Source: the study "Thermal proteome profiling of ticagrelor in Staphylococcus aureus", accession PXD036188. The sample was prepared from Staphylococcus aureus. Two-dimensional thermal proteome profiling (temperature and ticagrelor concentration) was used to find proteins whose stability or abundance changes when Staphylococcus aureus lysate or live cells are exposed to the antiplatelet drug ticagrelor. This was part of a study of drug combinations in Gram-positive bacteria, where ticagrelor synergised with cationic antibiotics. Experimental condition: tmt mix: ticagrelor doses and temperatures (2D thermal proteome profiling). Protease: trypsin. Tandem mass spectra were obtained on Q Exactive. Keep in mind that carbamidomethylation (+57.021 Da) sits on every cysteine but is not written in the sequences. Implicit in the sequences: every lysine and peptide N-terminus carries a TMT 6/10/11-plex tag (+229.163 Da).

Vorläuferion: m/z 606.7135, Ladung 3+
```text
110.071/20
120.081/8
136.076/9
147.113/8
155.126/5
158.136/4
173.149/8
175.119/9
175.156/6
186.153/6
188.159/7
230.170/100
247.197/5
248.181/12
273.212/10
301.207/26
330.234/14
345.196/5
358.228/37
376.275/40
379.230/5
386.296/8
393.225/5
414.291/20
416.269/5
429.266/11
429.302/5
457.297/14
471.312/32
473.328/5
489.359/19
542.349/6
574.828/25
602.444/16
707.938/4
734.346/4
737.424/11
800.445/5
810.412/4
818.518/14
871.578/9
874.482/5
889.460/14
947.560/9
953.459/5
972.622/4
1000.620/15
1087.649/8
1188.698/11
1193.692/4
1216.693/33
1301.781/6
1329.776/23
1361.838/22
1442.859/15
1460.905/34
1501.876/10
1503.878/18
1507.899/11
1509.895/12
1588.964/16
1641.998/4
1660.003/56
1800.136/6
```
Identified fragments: 376.275 y1, 489.359 y2, 602.444 y3, 818.518 y5, 947.560 y6, 1361.838 y8, 1460.905 y9, 358.228 b1, 457.297 b2, 871.578 b4, 1000.620 b5, 1087.649 b6, 1216.693 b7, 1329.776 b8, 1442.859 b9, 330.234 a1, 429.302 a2, 972.622 a5, 1188.698 a7, 1301.781 a8, 230.170 intact tag
First choice: QVGKESELLK (prob. 0.99)
Modified residues: only the fixed ones
Calculated monoisotopic mass: 1817.1231 Da
Precursor error: -2.4 ppm
Share of listed intensity explained: 49%
Bonds covered: 8 of 9
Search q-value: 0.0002